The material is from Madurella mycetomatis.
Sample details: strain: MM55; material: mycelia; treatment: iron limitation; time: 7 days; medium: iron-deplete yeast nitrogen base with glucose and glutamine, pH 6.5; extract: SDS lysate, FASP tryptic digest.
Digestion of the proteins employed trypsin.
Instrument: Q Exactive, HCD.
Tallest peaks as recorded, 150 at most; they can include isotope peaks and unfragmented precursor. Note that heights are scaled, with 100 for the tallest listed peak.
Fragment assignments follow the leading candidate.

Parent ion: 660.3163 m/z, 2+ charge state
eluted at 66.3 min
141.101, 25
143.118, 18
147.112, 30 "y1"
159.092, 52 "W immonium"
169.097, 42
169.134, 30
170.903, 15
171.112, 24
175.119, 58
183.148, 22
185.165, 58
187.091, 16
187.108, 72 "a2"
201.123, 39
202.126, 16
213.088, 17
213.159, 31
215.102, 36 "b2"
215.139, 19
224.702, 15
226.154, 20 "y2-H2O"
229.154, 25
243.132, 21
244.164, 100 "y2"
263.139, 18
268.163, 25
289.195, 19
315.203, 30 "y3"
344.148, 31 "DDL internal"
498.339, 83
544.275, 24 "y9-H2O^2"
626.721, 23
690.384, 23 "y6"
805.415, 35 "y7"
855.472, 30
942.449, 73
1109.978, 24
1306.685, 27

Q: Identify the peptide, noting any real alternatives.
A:
  VDNWDDLFAPK: near certain

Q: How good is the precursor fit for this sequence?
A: The computed m/z is 660.3170; the error is therefore -1.0 ppm.